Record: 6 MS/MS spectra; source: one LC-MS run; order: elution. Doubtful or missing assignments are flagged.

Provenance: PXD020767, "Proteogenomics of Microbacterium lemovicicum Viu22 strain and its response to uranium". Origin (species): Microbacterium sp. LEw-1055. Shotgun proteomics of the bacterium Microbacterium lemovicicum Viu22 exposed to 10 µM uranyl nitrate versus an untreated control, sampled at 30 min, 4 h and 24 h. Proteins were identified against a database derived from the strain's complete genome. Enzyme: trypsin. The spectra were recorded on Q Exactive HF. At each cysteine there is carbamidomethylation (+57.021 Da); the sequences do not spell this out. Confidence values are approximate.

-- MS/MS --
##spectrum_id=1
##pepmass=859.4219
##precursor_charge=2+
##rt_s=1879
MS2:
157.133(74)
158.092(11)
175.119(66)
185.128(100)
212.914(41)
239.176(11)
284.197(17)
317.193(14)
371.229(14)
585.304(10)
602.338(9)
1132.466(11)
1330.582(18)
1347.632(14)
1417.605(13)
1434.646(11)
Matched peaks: 175.119: y1 | 317.193: y3 | 602.338: y5 | 1434.646: y13 | 185.128: b2 | 284.197: b3 | 371.229: b4 | 158.092: y1-NH3 | 585.304: y5-NH3 | 1330.582: y12-NH3 | 157.133: a2
Sequence: ALVSPTSSDEEREAAR
Confidence: 0.90
Close rivals: none close

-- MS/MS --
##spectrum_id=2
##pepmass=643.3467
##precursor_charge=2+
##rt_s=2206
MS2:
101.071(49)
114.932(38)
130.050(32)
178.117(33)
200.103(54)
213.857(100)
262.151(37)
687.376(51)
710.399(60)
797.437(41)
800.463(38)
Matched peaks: 262.151: y2 | 687.376: y7 | 800.463: y8 | 200.103: b2 | 101.071: immonium Q
Sequence: AQTGQISGPAISR
Confidence: 0.90
Close rivals: none close

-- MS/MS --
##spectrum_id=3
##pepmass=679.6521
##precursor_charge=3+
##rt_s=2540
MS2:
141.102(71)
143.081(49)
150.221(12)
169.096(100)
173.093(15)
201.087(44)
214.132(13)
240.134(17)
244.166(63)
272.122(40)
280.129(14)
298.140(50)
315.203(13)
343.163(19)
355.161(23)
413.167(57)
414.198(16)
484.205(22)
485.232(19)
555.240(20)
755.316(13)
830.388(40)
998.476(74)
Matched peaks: 244.166: y2 | 315.203: y3 | 830.388: y8 | 998.476: y10 | 143.081: b2 | 343.163: b4 | 414.198: b5 | 485.232: b6 | 240.134: internal AAP | 272.122: internal AAE | 280.129: internal PAE-H2O | 298.140: internal PAE | 355.161: internal DAAP | 413.167: internal PAED | 484.205: internal PAEDA | 555.240: internal PAEDAA
Sequence: AAAEAAPAEDAAPAADEAEAPK
Confidence: 0.90
Close rivals: none close

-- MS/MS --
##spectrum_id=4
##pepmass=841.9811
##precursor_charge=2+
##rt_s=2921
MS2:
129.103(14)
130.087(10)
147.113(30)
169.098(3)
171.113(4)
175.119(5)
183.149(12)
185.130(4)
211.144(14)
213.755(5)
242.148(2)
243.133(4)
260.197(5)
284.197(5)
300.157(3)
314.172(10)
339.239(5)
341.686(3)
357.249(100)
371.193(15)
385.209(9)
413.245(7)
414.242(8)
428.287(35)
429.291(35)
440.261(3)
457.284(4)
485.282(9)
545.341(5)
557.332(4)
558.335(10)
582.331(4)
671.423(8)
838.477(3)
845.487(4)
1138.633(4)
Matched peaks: 175.119: y1 | 545.341: y5 | 845.487: y8 | 838.477: b8 | 1138.633: b11 | 414.242: y8-H2O^2
Sequence: RPGIVTVDGKDAISVR
Confidence: 0.60
Close rivals: other 0.40

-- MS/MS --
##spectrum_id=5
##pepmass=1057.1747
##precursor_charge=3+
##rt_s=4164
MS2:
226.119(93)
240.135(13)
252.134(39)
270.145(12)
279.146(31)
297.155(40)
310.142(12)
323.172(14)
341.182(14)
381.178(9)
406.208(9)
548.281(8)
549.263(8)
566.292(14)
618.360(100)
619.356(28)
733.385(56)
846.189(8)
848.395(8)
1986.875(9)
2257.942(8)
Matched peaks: 618.360: y6 | 733.385: y7 | 848.395: y8 | 297.155: b3 | 566.292: b6 | 279.146: b3-H2O | 548.281: b6-H2O | 549.263: b6-NH3 | 226.119: internal PQ | 240.135: internal APA | 252.134: internal PTA-H2O | 270.145: internal PTA | 323.172: internal PQP | 341.182: internal TAPA
Sequence: APQPTAPAAATESSSTEPWGRVEDDGTVSVR
Confidence: 0.60
Close rivals: other 0.40

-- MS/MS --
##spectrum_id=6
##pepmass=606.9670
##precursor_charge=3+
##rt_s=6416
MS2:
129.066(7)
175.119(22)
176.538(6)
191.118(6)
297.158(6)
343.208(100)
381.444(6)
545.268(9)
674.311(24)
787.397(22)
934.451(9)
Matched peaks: 175.119: y1 | 343.208: y3 | 545.268: y5 | 674.311: y6 | 787.397: y7 | 129.066: b2
Sequence: AGASVEEAVAFLESDPAR
Confidence: 0.90
Close rivals: none close